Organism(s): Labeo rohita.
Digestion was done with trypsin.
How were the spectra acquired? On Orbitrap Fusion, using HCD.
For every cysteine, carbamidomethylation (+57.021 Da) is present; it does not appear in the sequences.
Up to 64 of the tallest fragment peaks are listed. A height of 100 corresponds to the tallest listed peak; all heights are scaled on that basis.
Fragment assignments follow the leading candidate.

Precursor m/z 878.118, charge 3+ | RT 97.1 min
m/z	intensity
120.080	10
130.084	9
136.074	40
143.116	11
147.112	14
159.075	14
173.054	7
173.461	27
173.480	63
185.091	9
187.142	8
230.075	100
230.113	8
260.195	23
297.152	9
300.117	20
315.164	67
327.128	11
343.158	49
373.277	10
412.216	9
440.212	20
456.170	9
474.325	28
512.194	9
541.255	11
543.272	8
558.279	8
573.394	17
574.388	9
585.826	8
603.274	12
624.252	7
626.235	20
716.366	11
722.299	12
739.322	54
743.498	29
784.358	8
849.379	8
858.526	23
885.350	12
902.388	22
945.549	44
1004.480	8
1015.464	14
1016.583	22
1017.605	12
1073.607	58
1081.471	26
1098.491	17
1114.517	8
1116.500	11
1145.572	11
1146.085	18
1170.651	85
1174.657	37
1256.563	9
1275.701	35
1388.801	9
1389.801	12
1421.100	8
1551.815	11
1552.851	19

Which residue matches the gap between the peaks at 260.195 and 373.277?
The spacing comes out at 113.082. That corresponds to leucine or isoleucine (L/I), residue mass 113.084.

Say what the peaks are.
y1-NH3+ (130.084), imm. Y (136.074), y1+ (147.112), internal TG (159.075), b2+ (173.054), internal PS (185.091), y3++ (187.142), b3+ (230.075), internal TGA (230.113), y2+ (260.195), internal PSD (300.117), a4+ (315.164), internal PDN (327.128), b4+ (343.158), y3+ (373.277), a5+ (412.216), b5+ (440.212), y4+ (474.325), internal PSDPD (512.194), y5+ (573.394), internal PDNIY (603.274), b7-H2O+ (624.252), internal PSDPDN (626.235), b8+ (739.322), y7+ (743.498), y8+ (858.526), y9+ (945.549), y10+ (1016.583), y11+ (1073.607), b11+ (1081.471), y22++ (1145.572), y12+ (1174.657), y13+ (1275.701), y14+ (1388.801), y14+ iso1 (1389.801)

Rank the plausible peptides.
DGGIPSDPDNIYLTTGASDGIVTILK (confidence 99%)

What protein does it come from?
alanine transaminase (ROHU_014324, A0A498NUV8), residues 137 to 162 (shared; other genes: 1).

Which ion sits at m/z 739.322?
The signal at m/z 739.322 is annotated b8+: the first 8 residues (DGGIPSDP), charge 1+.